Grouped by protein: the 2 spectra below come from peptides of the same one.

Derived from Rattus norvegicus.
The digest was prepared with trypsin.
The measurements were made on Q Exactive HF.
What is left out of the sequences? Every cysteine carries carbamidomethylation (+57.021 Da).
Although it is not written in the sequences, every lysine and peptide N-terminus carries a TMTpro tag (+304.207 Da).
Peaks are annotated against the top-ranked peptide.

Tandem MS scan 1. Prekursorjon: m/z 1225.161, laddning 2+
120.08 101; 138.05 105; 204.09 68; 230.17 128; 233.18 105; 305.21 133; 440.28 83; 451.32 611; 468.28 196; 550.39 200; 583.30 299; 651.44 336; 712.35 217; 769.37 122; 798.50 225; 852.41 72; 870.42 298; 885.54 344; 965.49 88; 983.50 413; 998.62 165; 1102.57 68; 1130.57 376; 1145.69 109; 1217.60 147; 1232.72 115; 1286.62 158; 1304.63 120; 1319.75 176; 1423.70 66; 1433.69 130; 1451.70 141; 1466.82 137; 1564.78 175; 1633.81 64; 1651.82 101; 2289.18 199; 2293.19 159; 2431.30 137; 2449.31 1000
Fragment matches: y1 +K = 451.32; y2 +V = 550.39; y3 +T = 651.44; y4 +F = 798.50; y5 +S = 885.54; y6 +L = 998.62; y7 +F = 1145.69; y8 +S = 1232.72; y9 +S = 1319.75; y10 +F = 1466.82; b1 +Y = 468.28; b2 +D = 583.30; b3 +E = 712.35; b4 +G = 769.37; b5 +T = 870.42; b6 +L = 983.50; b7 +F = 1130.57; b8 +S = 1217.60; b9 +S = 1304.63; b10 +F = 1451.70; b11 +L = 1564.78; b12 +S = 1651.82; b5-H2O = 852.41; b6-H2O = 965.49; b9-H2O = 1286.62; b10-H2O = 1433.69; b12-H2O = 1633.81; a1 = 440.28; a7 = 1102.57; a10 = 1423.70; parent = 2449.31; imm(F) = 120.08; tag ion = 305.21
Sequence: YDEGTLFSSFLSFTVK
How sure: confident
Not ruled out: none in contention

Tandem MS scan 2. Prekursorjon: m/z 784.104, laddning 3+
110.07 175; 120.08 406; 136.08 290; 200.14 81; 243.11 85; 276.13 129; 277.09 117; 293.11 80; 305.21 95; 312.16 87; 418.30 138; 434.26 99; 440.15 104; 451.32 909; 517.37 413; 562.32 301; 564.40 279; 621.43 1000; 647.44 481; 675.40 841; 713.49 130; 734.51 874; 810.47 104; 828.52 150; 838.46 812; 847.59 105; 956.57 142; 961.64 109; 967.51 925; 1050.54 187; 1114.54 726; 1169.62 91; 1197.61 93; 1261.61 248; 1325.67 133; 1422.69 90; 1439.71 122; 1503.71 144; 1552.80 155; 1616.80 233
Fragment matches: y1 +K = 451.32; y2 +I = 564.40; y3 +G = 621.43; y4 +L = 734.51; y5 +I = 847.59; y6 +N = 961.64; b1 +E = 434.26; b2 +Q = 562.32; b3 +L = 675.40; b4 +Y = 838.46; b5 +E = 967.51; b6 +M(ox) = 1114.54; b7 +F = 1261.61; b9 +QN = 1503.71; b10 +I = 1616.80; b6-CH4SO = 1050.54; b7-CH4SO = 1197.61; b8-CH4SO = 1325.67; b9-CH4SO = 1439.71; b10-CH4SO = 1552.80; a4 = 810.47; int(QN) = 243.11; int(FQ) = 276.13; int(EM(ox)) = 277.09; int(YE) = 293.11; int(YEM(ox)) = 440.15; imm(F) = 120.08; imm(Y) = 136.08; tag ion = 305.21
Sequence: EQLYEM(ox)FQNILGIK
How sure: confident
Not ruled out: none in contention

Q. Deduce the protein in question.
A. Calcium-dependent secretion activator 1 (Cadps, Q62717).

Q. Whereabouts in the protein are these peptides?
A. EQLYEMFQNILGIK (269-282), YDEGTLFSSFLSFTVK (1135-1150).

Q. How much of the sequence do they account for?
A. 2%, that is 30 of 1289 residues.